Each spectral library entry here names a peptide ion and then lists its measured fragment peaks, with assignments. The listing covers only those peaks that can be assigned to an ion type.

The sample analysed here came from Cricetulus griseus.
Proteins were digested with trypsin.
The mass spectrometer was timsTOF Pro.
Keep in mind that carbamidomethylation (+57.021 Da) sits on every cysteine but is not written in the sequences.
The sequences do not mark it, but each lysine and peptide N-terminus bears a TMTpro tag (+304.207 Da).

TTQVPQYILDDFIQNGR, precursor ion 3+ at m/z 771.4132
112.086;40 (Imm-R-NH3)
120.082;311 (Imm-F)
136.077;437 (Imm-Y)
158.094;126 (y(1)-NH3+)
175.118;105 (y(1)+)
215.115;20 (y(2)-NH3+)
226.117;132 (PQ internal)
346.180;31 (y(3)+)
406.260;34 (b(1)+)
457.222;54 (y(4)-NH3+)
474.248;94 (y(4)+)
479.311;22 (a(2)+)
489.304;65 (b(2)-H2O+)
491.210;24 (LDDF internal)
502.262;21 (PQYI internal)
507.310;97 (b(2)+)
587.323;80 (y(5)+)
607.372;95 (a(3)+)
617.354;58 (b(3)-H2O+)
635.366;573 (b(3)+)
706.440;173 (a(4)+)
717.405;29 (b(4)-NH3+)
730.370;11 (PQYILD internal)
734.429;1000 (b(4)+)
831.482;34 (b(5)+)
849.422;214 (y(7)+)
931.552;19 (a(6)+)
959.544;180 (b(6)+)
964.445;327 (y(8)+)
1060.526;18 (y(9)-NH3+)
1077.529;363 (y(9)+)
1122.616;57 (b(7)+)
1190.616;142 (y(10)+)
1353.681;38 (y(11)+)
1561.807;62 (b(11)-NH3+)
1578.775;14 (y(13)+)
Probability: 0.99